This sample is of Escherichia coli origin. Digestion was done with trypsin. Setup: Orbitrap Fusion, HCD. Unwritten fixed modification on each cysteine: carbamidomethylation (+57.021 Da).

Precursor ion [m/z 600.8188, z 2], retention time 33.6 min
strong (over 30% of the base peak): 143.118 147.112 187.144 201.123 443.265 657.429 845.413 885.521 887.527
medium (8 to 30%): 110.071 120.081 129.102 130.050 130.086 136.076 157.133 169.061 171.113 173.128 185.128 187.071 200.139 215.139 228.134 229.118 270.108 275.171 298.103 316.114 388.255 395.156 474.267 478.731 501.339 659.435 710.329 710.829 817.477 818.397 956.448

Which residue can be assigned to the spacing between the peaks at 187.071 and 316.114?
Delta = 129.043; match: glutamate (E) (residue mass 129.043).

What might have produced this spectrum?
EGEPMGVIIQK 99%

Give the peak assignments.
147.112 (y1) | 275.171 (y2) | 388.255 (y3) | 501.339 (y4) | 657.429 (y6) | 885.521 (y8) | 443.265 (y8 2+) | 187.071 (b2) | 316.114 (b3) | 129.102 (y1-H2O) | 130.086 (y1-NH3) | 169.061 (b2-H2O) | 298.103 (b3-H2O) | 395.156 (b4-H2O)